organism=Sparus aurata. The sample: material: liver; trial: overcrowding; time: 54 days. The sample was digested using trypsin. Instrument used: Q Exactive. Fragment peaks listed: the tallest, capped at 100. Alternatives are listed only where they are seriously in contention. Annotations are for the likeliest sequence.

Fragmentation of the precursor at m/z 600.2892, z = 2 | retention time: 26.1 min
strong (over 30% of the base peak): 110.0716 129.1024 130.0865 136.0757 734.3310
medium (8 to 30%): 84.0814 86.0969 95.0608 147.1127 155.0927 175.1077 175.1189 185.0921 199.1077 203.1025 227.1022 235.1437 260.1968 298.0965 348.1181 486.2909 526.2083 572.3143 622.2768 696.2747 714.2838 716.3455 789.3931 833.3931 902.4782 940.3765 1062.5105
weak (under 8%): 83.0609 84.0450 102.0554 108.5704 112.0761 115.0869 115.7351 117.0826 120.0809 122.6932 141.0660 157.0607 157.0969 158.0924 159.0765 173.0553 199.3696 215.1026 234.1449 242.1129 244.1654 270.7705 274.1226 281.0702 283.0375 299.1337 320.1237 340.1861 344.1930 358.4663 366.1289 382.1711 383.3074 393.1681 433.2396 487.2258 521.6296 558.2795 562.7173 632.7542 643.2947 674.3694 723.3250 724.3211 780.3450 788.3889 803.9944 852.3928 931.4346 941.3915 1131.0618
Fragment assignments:
147.1127  y1
260.1968  y2
486.2909  y4
674.3694  y6
789.3931  y7
902.4782  y8
1062.5105  y9
298.0965  b2
526.2083  b4
714.2838  b6
940.3765  b8
129.1024  y1-H2O
130.0865  y1-NH3
393.1681  b3-H2O
696.2747  b6-H2O
340.1861  internal-PEL
84.0450  E-H2O immonium
84.0814  K-NH3 immonium
86.0969  L/I immonium
102.0554  E immonium
110.0716  H immonium
Possible sequences: {"HC[Carbamidomethyl]LDSTPELK": 0.99}
Formula: C50H82N14O18S
Intensity explained: 42%
Cleavages seen: 7 of 9
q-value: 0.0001
Source protein: Glutathione S-transferase omega (GSTO1, A0A671WJM6)
Species: Sparus aurata
Observed mass: 1198.564 Da
Residues whose order the peaks leave open: S5-T6, P7-E8